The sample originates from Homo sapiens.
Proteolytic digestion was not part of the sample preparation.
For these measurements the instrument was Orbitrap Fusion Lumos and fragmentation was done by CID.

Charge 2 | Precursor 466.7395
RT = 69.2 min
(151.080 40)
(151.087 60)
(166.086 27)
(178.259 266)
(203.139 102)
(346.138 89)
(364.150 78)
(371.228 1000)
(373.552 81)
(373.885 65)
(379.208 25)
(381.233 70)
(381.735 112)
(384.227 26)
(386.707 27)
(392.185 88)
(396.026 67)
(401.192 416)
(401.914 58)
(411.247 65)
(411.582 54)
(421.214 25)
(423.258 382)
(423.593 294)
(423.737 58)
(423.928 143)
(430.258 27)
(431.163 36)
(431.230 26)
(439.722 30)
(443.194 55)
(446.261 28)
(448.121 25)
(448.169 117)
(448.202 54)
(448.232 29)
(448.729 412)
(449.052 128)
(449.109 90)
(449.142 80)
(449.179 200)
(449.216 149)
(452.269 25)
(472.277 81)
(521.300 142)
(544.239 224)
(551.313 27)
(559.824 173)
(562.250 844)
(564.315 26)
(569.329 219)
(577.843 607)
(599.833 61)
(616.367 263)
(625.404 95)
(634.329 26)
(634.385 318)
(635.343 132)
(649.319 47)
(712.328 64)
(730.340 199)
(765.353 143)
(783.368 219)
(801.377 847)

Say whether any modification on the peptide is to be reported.
No.

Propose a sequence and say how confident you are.
ESFPTPAAL
Assignment confidence: 99%
Not ruled out: none

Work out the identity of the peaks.
y2+ at 203.14, y4+ at 371.23, y5+ at 472.28, y6+ at 569.33, b3+ at 364.15, b5+ at 562.25, b7+ at 730.34, b8+ at 801.38, y6-H2O+ at 551.31, b3-H2O+ at 346.14, b4-H2O+ at 443.19, b5-H2O+ at 544.24, b7-H2O+ at 712.33, b8-H2O+ at 783.37